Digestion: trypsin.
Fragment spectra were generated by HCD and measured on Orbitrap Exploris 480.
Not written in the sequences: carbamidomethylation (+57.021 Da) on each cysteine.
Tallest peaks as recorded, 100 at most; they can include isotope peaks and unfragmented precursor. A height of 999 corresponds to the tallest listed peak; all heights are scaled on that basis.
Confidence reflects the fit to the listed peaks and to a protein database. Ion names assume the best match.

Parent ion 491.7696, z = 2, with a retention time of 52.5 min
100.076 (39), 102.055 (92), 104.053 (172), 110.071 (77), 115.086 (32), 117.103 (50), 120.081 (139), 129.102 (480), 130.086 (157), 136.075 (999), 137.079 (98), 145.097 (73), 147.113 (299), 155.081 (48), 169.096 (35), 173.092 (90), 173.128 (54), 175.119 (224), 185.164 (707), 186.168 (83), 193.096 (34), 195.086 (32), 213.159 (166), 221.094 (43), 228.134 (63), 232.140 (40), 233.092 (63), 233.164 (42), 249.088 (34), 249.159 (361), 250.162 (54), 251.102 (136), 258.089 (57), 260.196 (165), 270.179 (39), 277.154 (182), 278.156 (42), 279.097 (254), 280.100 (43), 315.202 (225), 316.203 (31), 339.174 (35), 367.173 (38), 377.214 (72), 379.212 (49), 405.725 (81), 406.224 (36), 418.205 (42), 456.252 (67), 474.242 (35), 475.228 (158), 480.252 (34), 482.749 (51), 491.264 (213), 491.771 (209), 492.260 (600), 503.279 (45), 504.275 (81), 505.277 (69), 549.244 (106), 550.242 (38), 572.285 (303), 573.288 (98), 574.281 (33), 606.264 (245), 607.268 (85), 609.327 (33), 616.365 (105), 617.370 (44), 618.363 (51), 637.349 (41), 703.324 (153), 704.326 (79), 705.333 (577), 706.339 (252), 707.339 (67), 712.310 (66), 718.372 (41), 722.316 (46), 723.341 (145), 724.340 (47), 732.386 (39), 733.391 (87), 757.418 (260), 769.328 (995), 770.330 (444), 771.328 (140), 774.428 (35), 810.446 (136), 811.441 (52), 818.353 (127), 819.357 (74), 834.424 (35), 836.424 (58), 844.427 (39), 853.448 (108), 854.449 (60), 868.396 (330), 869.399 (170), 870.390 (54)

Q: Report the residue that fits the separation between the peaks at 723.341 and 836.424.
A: A gap of 113.083 fits leucine or isoleucine (L/I), residue mass 113.084.

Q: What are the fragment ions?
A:
147.113  y1
260.196  y2
503.279  y4
616.365  y5
377.214  y6^2
810.446  y7
405.725  y7^2
456.252  y8^2
173.092  b2
367.173  b4
480.252  b5
723.341  b7
836.424  b8
129.102  y1-H2O
130.086  y1-NH3
155.081  b2-H2O
705.333  b7-H2O
145.097  a2
339.174  a4
491.771  p^2
102.055  immonium E
110.071  immonium H
406.224  y7^2 iso1
617.370  y5 iso1
706.339  b7-H2O iso1
707.339  b7-H2O iso2
724.340  b7 iso1

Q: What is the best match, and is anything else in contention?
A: ATGHLNELK
Probability: 99%